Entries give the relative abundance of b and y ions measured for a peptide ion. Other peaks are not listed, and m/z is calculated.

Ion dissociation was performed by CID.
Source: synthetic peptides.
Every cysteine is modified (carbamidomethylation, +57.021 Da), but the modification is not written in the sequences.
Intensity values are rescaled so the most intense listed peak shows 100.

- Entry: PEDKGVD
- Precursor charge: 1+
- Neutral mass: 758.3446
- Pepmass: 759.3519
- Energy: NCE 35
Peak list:
227.1026 [2] (b2);
342.1296 [15] (b3);
418.2296 [11] (y4);
470.2245 [44] (b4);
527.2460 [15] (b5);
533.2566 [23] (y5);
626.3144 [100] (b6);
662.2991 [2] (y6)

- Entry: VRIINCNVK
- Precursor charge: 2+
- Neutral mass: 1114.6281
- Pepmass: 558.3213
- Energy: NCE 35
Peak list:
246.1812 [10] (y2);
256.1768 [12] (b2);
298.6976 [5] (b5^2);
360.2242 [6] (y3);
369.2609 [5] (b3);
374.1945 [4] (y6^2);
378.7129 [10] (b6^2);
435.7343 [18] (b7^2);
482.3449 [47] (b4);
485.2686 [35] (b8^2);
508.7871 [3] (y8^2);
520.2548 [11] (y4);
596.3879 [38] (b5);
634.2977 [24] (y5);
747.3818 [15] (y6);
756.4185 [22] (b6);
860.4658 [36] (y7);
870.4614 [79] (b7);
969.5298 [100] (b8)

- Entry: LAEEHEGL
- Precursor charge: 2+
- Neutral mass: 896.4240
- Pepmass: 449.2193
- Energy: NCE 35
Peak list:
132.1019 [2] (y1);
185.1284 [35] (b2);
189.1234 [4] (y2);
228.1161 [2] (y4^2);
314.1711 [5] (b3);
318.1660 [2] (y3);
355.1612 [1] (b6^2);
357.1587 [3] (y6^2);
383.6719 [7] (b7^2);
392.6772 [3] (y7^2);
443.2137 [3] (b4);
455.2249 [3] (y4);
580.2725 [6] (b5);
584.2675 [15] (y5);
709.3151 [5] (b6);
713.3101 [100] (y6);
766.3366 [12] (b7);
784.3472 [23] (y7)

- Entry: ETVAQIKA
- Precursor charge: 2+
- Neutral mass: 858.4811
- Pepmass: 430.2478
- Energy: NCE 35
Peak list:
218.1499 [99] (y2);
230.1499 [3] (y4^2);
231.0975 [9] (b2);
265.6685 [14] (y5^2);
315.2027 [25] (y6^2);
330.1660 [10] (b3);
331.2340 [100] (y3);
365.7265 [9] (y7^2);
385.7240 [30] (b7^2);
401.2031 [39] (b4);
459.2926 [59] (y4);
529.2617 [12] (b5);
530.3297 [88] (y5);
629.3981 [22] (y6);
642.3457 [13] (b6);
730.4457 [3] (y7);
770.4407 [3] (b7)

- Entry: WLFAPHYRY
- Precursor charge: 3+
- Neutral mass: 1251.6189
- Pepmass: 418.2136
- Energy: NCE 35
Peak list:
169.5948 [16] (y2^2);
300.1707 [12] (b2);
319.6559 [3] (y4^2);
368.1823 [15] (y5^2);
403.7008 [13] (y6^2);
477.2350 [100] (y7^2);
501.2456 [7] (y3);
533.7771 [50] (y8^2);
638.3045 [1] (y4);
735.3573 [4] (y5);
806.3944 [1] (y6)

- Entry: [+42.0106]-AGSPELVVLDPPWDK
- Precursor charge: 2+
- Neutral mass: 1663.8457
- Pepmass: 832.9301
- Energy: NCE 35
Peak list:
262.1397 [1] (y2);
484.2038 [5] (b5);
485.2556 [1] (y8^2);
545.2719 [2] (y4);
597.2878 [12] (b6);
642.3246 [100] (y5);
696.3563 [33] (b7);
704.3796 [18] (y12^2);
747.8956 [1] (y13^2);
757.3515 [34] (y6);
776.4063 [4] (y14^2);
795.4247 [50] (b8);
870.4356 [12] (y7);
908.5088 [36] (b9);
969.5040 [23] (y8);
1023.5357 [5] (b10);
1068.5724 [5] (y9);
1120.5885 [1] (b11);
1181.6565 [1] (y10);
1403.7206 [1] (b13);
1407.7518 [2] (y12)

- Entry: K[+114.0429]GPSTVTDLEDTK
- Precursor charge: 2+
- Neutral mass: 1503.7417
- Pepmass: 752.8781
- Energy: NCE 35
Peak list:
248.1605 [22] (y2);
300.1666 [25] (b2);
363.1874 [11] (y3);
397.2194 [2] (b3);
484.2514 [9] (b4);
492.2300 [12] (y4);
571.7880 [2] (b10^2);
585.2991 [15] (b5);
603.2985 [14] (y11^2);
605.3141 [42] (y5);
629.3015 [2] (b11^2);
631.8091 [2] (y12^2);
679.8253 [4] (b12^2);
684.3675 [32] (b6);
720.3410 [20] (y6);
785.4152 [10] (b7);
821.3887 [54] (y7);
900.4421 [25] (b8);
920.4571 [34] (y8);
1013.5262 [14] (b9);
1021.5048 [32] (y9);
1108.5369 [9] (y10);
1142.5688 [15] (b10);
1205.5896 [100] (y11);
1257.5957 [51] (b11);
1262.6111 [21] (y12);
1358.6434 [7] (b12)

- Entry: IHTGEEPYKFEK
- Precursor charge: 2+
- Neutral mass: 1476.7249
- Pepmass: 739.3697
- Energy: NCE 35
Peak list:
251.1503 [42] (b2);
276.1554 [3] (y2);
334.1559 [7] (b6^2);
352.1979 [11] (b3);
423.2238 [13] (y3);
538.2620 [8] (b5);
551.3188 [5] (y4);
601.7957 [2] (b10^2);
614.2982 [17] (y10^2);
666.3170 [25] (b11^2);
667.3046 [23] (b6);
682.8277 [61] (y11^2);
714.3821 [2] (y5);
811.4349 [35] (y6);
927.4207 [6] (b8);
940.4775 [14] (y7);
1055.5156 [13] (b9);
1069.5200 [5] (y8);
1126.5415 [46] (y9);
1202.5841 [4] (b10);
1227.5892 [100] (y10);
1331.6266 [12] (b11)

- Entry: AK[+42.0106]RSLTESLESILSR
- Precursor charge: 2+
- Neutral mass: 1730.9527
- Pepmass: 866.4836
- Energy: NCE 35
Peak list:
242.1499 [2] (b2);
262.1510 [4] (y2);
375.2350 [9] (y3);
398.2510 [33] (b3);
409.2425 [3] (y7^2);
452.7585 [9] (y8^2);
458.2484 [3] (b8^2);
485.2831 [13] (b4);
488.3191 [10] (y4);
514.7904 [9] (b9^2);
517.2798 [3] (y9^2);
567.8037 [5] (y10^2);
575.3511 [100] (y5);
579.3117 [17] (b10^2);
598.3671 [10] (b5);
622.8277 [11] (b11^2);
624.3457 [10] (y11^2);
679.3698 [31] (b12^2);
699.4148 [13] (b6);
704.3937 [28] (y6);
735.9117 [12] (b13^2);
745.9123 [47] (y13^2);
779.4278 [10] (b14^2);
817.4778 [33] (y7);
828.4574 [75] (b7);
830.9650 [29] (y14^2);
904.5098 [96] (y8);
915.4894 [20] (b8);
1028.5735 [32] (b9);
1033.5524 [34] (y9);
1134.6001 [58] (y10);
1157.6161 [88] (b10);
1244.6481 [21] (b11);
1247.6842 [26] (y11);
1334.7162 [86] (y12);
1357.7322 [23] (b12);
1470.8163 [10] (b13);
1490.8173 [8] (y13);
1557.8483 [28] (b14)

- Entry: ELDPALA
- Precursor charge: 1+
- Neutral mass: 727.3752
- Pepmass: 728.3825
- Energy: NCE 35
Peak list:
371.2289 [25] (y4);
486.2558 [6] (y5);
526.2507 [11] (b5);
639.3348 [100] (b6)

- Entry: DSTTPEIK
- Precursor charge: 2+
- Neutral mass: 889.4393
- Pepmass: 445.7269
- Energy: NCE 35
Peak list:
147.1128 [32] (y1);
203.0663 [16] (b2);
243.6497 [16] (y4^2);
260.1969 [23] (y2);
294.1736 [3] (y5^2);
344.6974 [7] (y6^2);
388.2134 [9] (y7^2);
389.2395 [100] (y3);
405.1616 [5] (b4);
486.2922 [2] (y4);
502.2144 [7] (b5);
587.3399 [2] (y5);
631.2570 [22] (b6);
688.3876 [33] (y6);
744.3410 [39] (b7)

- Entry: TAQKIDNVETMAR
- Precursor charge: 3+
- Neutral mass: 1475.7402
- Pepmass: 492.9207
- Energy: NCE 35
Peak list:
173.0921 [12] (b2);
175.1190 [10] (y1);
215.1264 [2] (b4^2);
239.6257 [2] (y4^2);
246.1561 [24] (y2);
271.6685 [4] (b5^2);
301.1506 [4] (b3);
304.1471 [6] (y5^2);
329.1819 [6] (b6^2);
353.6812 [7] (y6^2);
377.1966 [17] (y3);
386.2034 [18] (b7^2);
410.7027 [8] (y7^2);
429.2456 [10] (b4);
435.7376 [60] (b8^2);
468.2162 [8] (y8^2);
478.2442 [62] (y4);
500.2589 [10] (b9^2);
524.7582 [2] (y9^2);
542.3297 [13] (b5);
550.7828 [9] (b10^2);
588.8057 [13] (y10^2);
607.2868 [81] (y5);
616.3030 [7] (b11^2);
651.8215 [3] (b12^2);
652.8350 [100] (y11^2);
657.3566 [8] (b6);
688.3536 [10] (y12^2);
706.3552 [4] (y6);
771.3995 [21] (b7);
820.3982 [3] (y7);
870.4680 [10] (b8);
999.5106 [3] (b9)